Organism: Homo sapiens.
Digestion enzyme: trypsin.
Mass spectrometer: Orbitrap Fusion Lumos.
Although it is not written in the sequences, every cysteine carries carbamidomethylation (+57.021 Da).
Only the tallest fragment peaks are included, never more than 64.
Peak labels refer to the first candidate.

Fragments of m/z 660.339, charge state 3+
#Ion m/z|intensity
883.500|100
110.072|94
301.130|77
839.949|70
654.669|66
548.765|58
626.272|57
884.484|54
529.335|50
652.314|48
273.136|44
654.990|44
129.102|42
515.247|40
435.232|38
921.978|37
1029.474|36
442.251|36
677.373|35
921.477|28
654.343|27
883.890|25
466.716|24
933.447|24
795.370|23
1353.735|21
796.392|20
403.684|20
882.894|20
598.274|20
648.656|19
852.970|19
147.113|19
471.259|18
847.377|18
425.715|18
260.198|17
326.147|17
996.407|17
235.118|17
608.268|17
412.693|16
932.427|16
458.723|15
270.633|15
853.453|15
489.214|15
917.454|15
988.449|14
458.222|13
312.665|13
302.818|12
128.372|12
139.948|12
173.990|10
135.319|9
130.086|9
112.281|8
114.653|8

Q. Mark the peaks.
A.
* 147.113 = y1 +K
* 260.198 = y2 +L
* 529.335 = y5 +PAT
* 883.500 = y8 +PEQ
* 442.251 = y8++
* 1353.735 = y13
* 677.373 = y13++
* 839.949 = y16++ +TSH
* 921.477 = y17++ +Y
* 301.130 = b2 +HY
* 489.214 = b4 +TS
* 626.272 = b5 +H
* 412.693 = b7++ +PT
* 548.765 = b10++ +SGK
* 129.102 = y1-H2O
* 130.086 = y1-NH3
* 608.268 = b5-H2O
* 403.684 = b7-H2O++
* 273.136 = a2
* 598.274 = a5
* 654.343 = p-H2O+++
* 654.669 = p-NH3+++
* 235.118 = internal-HP
* 326.147 = internal-TSH
* 471.259 = internal-PTSGK
* 110.072 = immonium H
* 921.978 = y17++ isotope

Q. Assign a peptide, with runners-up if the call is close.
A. HYTSHPTSGKPEQPATLK
Confidence: 99%

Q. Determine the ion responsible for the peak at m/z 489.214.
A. m/z 489.214 is assigned as b4, that is, the first 4 residues (HYTS), charge 1+.

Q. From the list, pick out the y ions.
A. y1, y2, y5, y8, y13, y16 and y17.